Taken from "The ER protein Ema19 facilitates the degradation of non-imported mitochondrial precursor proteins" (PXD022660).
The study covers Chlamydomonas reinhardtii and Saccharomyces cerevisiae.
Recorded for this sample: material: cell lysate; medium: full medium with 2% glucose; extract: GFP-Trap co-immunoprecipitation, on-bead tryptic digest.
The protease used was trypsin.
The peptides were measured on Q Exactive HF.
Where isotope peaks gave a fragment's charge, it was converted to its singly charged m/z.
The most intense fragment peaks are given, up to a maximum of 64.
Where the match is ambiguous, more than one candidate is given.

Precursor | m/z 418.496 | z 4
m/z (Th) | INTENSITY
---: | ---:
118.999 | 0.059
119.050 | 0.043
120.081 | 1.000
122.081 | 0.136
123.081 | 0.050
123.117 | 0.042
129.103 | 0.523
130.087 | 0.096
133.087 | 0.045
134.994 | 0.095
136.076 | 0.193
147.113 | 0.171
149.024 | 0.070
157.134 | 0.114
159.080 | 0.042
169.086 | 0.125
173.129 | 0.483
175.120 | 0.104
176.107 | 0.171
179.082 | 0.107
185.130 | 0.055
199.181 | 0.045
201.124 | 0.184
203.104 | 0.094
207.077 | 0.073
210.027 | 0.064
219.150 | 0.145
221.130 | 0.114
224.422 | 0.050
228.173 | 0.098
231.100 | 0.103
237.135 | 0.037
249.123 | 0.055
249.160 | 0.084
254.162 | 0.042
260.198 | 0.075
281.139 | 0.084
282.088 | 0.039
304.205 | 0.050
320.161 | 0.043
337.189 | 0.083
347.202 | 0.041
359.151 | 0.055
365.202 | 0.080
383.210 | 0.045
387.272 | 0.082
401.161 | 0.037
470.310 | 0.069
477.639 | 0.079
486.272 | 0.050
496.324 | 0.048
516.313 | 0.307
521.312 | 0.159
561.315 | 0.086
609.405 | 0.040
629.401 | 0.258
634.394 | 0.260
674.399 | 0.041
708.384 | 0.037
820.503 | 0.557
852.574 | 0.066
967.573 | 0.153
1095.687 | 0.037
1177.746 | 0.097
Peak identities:
147.113	y1
260.198	y2
496.324	y4
609.405	y5
820.503	y7
967.573	y8
129.103	y1-H2O
130.087	y1-NH3
219.150	a2
561.315	internal-PNLHV
674.399	internal-PNLHVL
120.081	immonium F
Candidate sequences:
#1 VFTEVKFPNLHVLK - confident
Mods: none; Formula: C81H127N19O19; Monoisotopic mass: 1669.9556 Da; Intensity explained: 37%; From protein: Ran GTPase-activating protein 1 (RNA1, P11745); Position in protein: 283-296; Precursor neutral mass: 1669.955 Da; Order taken from the database: V1-K6, P8-N9, H11-V12